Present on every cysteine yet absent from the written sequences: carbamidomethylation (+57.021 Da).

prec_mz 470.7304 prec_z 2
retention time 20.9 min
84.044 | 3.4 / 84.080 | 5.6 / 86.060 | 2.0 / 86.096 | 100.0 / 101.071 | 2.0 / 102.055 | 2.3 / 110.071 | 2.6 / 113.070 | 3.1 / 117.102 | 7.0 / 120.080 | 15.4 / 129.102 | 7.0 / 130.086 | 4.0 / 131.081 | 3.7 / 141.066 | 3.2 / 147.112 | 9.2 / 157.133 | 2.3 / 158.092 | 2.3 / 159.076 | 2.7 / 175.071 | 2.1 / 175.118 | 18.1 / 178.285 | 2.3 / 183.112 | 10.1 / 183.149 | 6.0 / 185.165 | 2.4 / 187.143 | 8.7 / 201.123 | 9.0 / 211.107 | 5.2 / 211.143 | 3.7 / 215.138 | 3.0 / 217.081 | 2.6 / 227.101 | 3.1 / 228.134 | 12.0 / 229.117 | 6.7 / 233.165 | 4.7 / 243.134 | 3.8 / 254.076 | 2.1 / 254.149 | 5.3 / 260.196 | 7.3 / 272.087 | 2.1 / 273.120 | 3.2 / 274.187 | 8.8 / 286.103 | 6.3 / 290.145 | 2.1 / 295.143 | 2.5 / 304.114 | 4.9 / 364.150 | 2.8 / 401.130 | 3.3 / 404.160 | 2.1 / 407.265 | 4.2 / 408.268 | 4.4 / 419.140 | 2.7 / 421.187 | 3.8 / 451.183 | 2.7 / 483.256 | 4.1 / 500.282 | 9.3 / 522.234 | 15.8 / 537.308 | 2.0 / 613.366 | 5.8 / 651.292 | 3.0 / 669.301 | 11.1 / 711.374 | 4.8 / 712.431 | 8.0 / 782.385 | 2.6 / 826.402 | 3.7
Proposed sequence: GTLFTMDR
Confidence: 99%
PTMs: none | Calculated monoisotopic mass: 939.4484 Da | Error: -2.3 ppm | Share of listed intensity explained: 49% | Bond coverage: 6 of 7 | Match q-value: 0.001 | Observed mass: 939.446 Da
Peaks accounted for: L/I immonium = 86.096 | y1+ = 175.118 | y4+ = 522.234 | F immonium = 120.080 | y5+ = 669.301 | int(TL-CO) = 187.143 | b3-H2O+ = 254.149 | y3+ = 421.187 | a2+ = 131.081 | y2-NH3+ = 273.120 | b2-H2O+ = 141.066 | int(TL) = 215.138 | y5-H2O+ = 651.292 | b2+ = 159.076 | y6+ = 782.385 | y1-NH3+ = 158.092 | y2+ = 290.145 | y3-NH3+ = 404.160

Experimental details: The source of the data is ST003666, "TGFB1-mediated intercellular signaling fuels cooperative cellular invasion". Sample source (organism): Homo sapiens. The proteins had been digested by trypsin. MS2 spectra: HCD, acquired on Thermo Orbitrap Fusion Lumos Tribrid.